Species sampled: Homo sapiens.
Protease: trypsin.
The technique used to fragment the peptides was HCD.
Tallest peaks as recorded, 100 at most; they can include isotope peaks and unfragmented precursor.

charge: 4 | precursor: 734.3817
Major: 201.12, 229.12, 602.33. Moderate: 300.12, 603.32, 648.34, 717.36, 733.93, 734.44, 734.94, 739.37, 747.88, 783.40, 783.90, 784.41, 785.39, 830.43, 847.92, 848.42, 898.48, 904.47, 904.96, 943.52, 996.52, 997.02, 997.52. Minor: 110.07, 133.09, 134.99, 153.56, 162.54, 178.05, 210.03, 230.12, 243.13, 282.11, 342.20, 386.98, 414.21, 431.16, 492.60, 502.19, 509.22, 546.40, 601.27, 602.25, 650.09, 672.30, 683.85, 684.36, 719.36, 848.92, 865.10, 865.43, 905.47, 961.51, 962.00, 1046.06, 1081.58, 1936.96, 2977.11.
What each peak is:
602.33: y6
717.36: y7
830.43: y8
943.52: y9
648.34: y13 2+
683.85: y14 2+
747.88: y15 2+
783.40: y16 2+
847.92: y17 2+
904.47: y18 2+
996.52: y20 2+
1046.06: y21 2+
1081.58: y22 2+
229.12: b2
342.20: b3
739.37: y15-NH3 2+
201.12: a2
243.13: int LE
282.11: int PSD-H2O
300.12: int PSD
431.16: int PSDM
502.19: int PSDMA
601.27: int PSDMAV
110.07: H immonium
230.12: b2 13C
603.32: y6 13C
684.36: y14 2+ 13C
783.90: y16 2+ 13C
784.41: y16 2+ 13C2
848.42: y17 2+ 13C
848.92: y17 2+ 13C2
904.96: y18 2+ 13C
905.47: y18 2+ 13C2
997.02: y20 2+ 13C
997.52: y20 2+ 13C2
Top hit: DLLPSDMAVALLEAQAGTGHIIDPATSAR isolated at M+1
P(correct): 90%
Modifications: none; Source protein: Plectin (PLEC, Q15149); Organism: Homo sapiens; Precursor neutral mass: 2933.498 Da (M+1 peak)